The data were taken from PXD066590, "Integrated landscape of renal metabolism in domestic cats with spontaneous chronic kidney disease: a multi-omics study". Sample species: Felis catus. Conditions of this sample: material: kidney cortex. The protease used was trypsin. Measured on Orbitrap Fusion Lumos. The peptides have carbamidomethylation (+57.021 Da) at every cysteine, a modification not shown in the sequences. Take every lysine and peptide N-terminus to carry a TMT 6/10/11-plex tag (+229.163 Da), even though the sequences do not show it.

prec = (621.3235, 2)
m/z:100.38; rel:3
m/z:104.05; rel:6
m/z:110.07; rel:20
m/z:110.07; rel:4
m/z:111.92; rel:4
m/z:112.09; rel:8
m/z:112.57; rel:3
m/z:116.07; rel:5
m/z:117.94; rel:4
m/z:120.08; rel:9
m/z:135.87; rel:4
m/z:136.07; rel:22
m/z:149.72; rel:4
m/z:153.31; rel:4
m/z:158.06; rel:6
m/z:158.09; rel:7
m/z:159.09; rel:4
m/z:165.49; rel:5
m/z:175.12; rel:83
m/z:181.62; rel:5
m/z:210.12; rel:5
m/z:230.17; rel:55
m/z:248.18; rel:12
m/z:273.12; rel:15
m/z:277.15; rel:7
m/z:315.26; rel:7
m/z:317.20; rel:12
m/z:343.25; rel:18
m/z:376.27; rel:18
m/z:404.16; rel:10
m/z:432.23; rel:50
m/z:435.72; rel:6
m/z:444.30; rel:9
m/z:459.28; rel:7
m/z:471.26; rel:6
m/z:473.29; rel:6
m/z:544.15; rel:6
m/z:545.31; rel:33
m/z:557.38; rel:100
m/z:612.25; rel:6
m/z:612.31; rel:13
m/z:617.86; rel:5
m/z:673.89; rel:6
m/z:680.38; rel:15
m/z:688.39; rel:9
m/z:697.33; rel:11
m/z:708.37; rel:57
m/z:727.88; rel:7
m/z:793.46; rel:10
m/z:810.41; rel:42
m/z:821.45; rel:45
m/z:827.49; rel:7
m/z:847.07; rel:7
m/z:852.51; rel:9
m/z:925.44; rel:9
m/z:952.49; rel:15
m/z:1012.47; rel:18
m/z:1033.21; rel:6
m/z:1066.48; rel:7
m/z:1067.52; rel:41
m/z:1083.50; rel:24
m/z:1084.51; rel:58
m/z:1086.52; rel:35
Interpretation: SDLYLMDR (confidence 99%)
Elemental formula: C51[13C]4H89N12[15N]O17S | Calculated mass: 1240.6325 Da | Mass error: -0.0 ppm | Explained intensity: 54% | Bonds covered: 7 of 7 | Source protein: PROP1-like PPR domain-containing protein (LRPPRC, A0ABI7XU63) | Position in protein: 296-303 | Organism: Felis catus | Residues whose order the peaks leave open: none
Peak labels:
m/z:100.38; rel:3; assignment:?
m/z:104.05; rel:6; assignment:immonium M
m/z:110.07; rel:20; assignment:?
m/z:110.07; rel:4; assignment:?
m/z:111.92; rel:4; assignment:?
m/z:112.09; rel:8; assignment:immonium R-NH3
m/z:112.57; rel:3; assignment:?
m/z:116.07; rel:5; assignment:?
m/z:117.94; rel:4; assignment:?
m/z:120.08; rel:9; assignment:?
m/z:135.87; rel:4; assignment:?
m/z:136.07; rel:22; assignment:immonium Y
m/z:149.72; rel:4; assignment:?
m/z:153.31; rel:4; assignment:?
m/z:158.06; rel:6; assignment:?
m/z:158.09; rel:7; assignment:y1-NH3
m/z:159.09; rel:4; assignment:?
m/z:165.49; rel:5; assignment:?
m/z:175.12; rel:83; assignment:y1
m/z:181.62; rel:5; assignment:?
m/z:210.12; rel:5; assignment:?
m/z:230.17; rel:55; assignment:cleaved tag
m/z:248.18; rel:12; assignment:?
m/z:273.12; rel:15; assignment:y2-NH3
m/z:277.15; rel:7; assignment:internal-LY
m/z:315.26; rel:7; assignment:?
m/z:317.20; rel:12; assignment:b1
m/z:343.25; rel:18; assignment:?
m/z:376.27; rel:18; assignment:?
m/z:404.16; rel:10; assignment:y3-NH3
m/z:432.23; rel:50; assignment:b2
m/z:435.72; rel:6; assignment:?
m/z:444.30; rel:9; assignment:?
m/z:459.28; rel:7; assignment:?
m/z:471.26; rel:6; assignment:?
m/z:473.29; rel:6; assignment:?
m/z:544.15; rel:6; assignment:?
m/z:545.31; rel:33; assignment:b3
m/z:557.38; rel:100; assignment:?
m/z:612.25; rel:6; assignment:?
m/z:612.31; rel:13; assignment:precursor-H2O²⁺
m/z:617.86; rel:5; assignment:?
m/z:673.89; rel:6; assignment:?
m/z:680.38; rel:15; assignment:a4
m/z:688.39; rel:9; assignment:?
m/z:697.33; rel:11; assignment:y5
m/z:708.37; rel:57; assignment:b4
m/z:727.88; rel:7; assignment:?
m/z:793.46; rel:10; assignment:a5
m/z:810.41; rel:42; assignment:y6
m/z:821.45; rel:45; assignment:b5
m/z:827.49; rel:7; assignment:?
m/z:847.07; rel:7; assignment:?
m/z:852.51; rel:9; assignment:?
m/z:925.44; rel:9; assignment:y7
m/z:952.49; rel:15; assignment:b6
m/z:1012.47; rel:18; assignment:?
m/z:1033.21; rel:6; assignment:?
m/z:1066.48; rel:7; assignment:?
m/z:1067.52; rel:41; assignment:b7
m/z:1083.50; rel:24; assignment:?
m/z:1084.51; rel:58; assignment:?
m/z:1086.52; rel:35; assignment:?